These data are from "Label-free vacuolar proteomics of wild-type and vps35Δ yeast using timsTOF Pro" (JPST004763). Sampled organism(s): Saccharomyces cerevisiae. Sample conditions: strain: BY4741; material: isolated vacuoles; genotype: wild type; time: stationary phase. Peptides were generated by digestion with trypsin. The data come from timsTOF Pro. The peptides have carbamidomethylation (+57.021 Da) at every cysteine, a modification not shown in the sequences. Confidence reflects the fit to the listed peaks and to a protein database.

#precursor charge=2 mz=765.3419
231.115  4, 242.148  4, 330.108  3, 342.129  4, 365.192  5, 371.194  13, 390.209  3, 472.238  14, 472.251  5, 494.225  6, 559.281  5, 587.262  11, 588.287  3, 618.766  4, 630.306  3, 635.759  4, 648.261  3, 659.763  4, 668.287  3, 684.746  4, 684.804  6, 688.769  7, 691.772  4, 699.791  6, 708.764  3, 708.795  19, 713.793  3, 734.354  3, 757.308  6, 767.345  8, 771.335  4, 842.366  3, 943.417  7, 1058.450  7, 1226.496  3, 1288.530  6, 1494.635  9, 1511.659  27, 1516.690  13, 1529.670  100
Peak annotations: 365.192 y3+ | 494.225 y4+ | 771.335 y6+ | 842.366 y7+ | 943.417 y8+ | 1058.450 y9+ | 1288.530 y11+ | 708.795 y12++ | 242.148 b2+ | 371.194 b3+ | 472.238 b4+ | 587.262 b5+ | 635.759 y11-H2O++ | 699.791 y12-H2O++ | 1529.670 prec+
Peptide matches:
#1 LQETDTANYEAM[+15.9949]K, near certain
Modifications: oxidation on M12
Chemical formula: C63H100N16O26S
Error: -1.5 ppm
Share of listed intensity explained: 60%
Backbone bonds with an ion: 9 of 12
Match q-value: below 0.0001
Taxon: Saccharomyces cerevisiae